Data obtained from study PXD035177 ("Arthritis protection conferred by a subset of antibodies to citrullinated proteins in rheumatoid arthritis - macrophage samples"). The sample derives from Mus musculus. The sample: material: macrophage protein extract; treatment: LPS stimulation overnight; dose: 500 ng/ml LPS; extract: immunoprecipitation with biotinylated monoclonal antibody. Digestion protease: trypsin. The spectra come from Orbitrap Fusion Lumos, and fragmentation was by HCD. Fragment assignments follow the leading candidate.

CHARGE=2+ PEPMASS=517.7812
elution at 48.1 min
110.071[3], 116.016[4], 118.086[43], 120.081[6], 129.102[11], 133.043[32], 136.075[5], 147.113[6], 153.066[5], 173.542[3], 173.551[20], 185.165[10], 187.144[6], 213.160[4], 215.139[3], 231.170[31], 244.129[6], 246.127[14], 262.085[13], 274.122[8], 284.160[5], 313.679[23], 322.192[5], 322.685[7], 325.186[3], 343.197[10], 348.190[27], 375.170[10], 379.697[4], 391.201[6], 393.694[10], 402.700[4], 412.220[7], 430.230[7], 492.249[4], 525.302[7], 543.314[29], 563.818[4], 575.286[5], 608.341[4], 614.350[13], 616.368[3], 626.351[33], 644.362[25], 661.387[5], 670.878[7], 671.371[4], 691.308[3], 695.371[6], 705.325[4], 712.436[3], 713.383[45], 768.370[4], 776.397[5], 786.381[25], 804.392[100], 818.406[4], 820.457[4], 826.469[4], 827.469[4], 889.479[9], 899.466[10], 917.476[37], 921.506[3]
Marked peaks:
  118.086 y1
  231.170 y2
  391.201 y3
  492.249 y4
  244.129 b2
  343.197 b3
  430.230 b4
  543.314 b5
  644.362 b6
  322.685 b6²⁺
  804.392 b7
  402.700 b7²⁺
  917.476 b8
  213.160 y2-H2O
  325.186 b3-H2O
  412.220 b4-H2O
  525.302 b5-H2O
  626.351 b6-H2O
  313.679 b6-H2O²⁺
  786.381 b7-H2O
  393.694 b7-H2O²⁺
  899.466 b8-H2O
  616.368 a6
  776.397 a7
  889.479 a8
  187.144 internal-LT-CO
  215.139 internal-LT
  246.127 internal-C[Carbamidomethyl]L-CO
  262.085 internal-TC[Carbamidomethyl]
  274.122 internal-C[Carbamidomethyl]L
  375.170 internal-LTC[Carbamidomethyl]
  133.043 imm C(cam)
Shortlist:
1. KDVSLTC[Carbamidomethyl]LV | high
Modified residues: carbamidomethylation on C7 | Chemical formula: C44H79N11O15S | Mass error: +0.1 ppm | Matched intensity: 69% | Backbone bonds with an ion: 7 of 8 | Observed mass: 1033.548 Da | Order taken from the database: K1-D2